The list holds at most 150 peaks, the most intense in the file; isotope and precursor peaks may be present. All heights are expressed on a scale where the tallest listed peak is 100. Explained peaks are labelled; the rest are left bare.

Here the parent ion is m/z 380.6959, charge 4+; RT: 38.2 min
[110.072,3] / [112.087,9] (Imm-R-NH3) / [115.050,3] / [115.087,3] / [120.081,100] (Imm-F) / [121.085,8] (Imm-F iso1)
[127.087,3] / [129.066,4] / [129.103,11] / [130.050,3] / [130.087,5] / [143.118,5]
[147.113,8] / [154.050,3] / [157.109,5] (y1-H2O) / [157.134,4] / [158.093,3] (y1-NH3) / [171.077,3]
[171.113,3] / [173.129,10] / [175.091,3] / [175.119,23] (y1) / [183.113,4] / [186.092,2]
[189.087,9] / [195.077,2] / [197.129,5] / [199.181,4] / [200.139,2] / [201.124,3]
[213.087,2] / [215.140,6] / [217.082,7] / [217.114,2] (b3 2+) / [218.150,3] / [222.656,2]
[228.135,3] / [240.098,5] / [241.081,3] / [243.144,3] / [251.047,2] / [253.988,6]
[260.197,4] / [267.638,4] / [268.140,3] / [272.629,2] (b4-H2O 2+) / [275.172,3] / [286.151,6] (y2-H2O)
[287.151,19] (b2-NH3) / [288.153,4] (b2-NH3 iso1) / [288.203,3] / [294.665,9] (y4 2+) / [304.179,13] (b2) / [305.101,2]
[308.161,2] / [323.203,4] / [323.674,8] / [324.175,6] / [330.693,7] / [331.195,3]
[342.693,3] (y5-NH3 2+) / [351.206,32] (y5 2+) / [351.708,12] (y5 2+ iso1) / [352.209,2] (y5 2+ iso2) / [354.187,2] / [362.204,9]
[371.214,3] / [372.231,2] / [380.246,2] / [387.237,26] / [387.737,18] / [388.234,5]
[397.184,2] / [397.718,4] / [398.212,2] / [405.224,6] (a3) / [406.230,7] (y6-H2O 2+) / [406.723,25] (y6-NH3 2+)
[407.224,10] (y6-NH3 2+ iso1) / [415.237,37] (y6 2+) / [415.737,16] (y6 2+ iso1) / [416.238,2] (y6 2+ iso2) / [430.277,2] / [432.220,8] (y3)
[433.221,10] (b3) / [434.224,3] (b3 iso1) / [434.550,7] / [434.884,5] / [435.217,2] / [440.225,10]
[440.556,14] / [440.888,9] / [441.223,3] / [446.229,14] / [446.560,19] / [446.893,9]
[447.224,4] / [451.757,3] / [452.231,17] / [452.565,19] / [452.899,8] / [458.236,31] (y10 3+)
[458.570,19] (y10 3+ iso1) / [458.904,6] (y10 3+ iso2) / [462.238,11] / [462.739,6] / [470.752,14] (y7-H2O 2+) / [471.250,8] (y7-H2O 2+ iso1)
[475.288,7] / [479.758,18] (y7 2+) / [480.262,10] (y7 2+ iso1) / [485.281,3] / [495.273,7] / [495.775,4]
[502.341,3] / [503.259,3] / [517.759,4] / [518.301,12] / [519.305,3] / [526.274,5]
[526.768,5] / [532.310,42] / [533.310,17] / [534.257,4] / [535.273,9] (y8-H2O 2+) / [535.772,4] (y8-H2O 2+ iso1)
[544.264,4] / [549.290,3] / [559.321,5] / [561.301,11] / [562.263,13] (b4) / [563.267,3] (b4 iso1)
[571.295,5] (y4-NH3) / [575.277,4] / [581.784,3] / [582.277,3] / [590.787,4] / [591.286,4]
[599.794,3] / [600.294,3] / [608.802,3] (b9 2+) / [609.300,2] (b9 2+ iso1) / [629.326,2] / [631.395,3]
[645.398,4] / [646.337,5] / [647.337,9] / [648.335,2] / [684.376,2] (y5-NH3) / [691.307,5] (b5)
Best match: FREEEQLRQER
How sure: almost certain, 99%
Runners-up: none close
Mods: none | Formula: C63H102N22O22 | Calculated monoisotopic mass: 1518.7539 Da | Error: +0.4 ppm | Share of listed intensity explained: 46% | Bond coverage: 10 of 10 | Neutral mass: 1518.754 Da | Stretches of unproven order: none

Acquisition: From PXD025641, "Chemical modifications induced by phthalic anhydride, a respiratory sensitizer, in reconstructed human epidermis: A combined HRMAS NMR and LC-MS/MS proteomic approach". The sample under study is from Homo sapiens. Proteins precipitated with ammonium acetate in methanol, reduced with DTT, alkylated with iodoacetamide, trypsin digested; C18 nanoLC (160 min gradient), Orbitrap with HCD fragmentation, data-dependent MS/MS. Conditions of this sample: material: reconstructed human epidermis. The enzyme used for digestion was trypsin. Run on Q Exactive HF.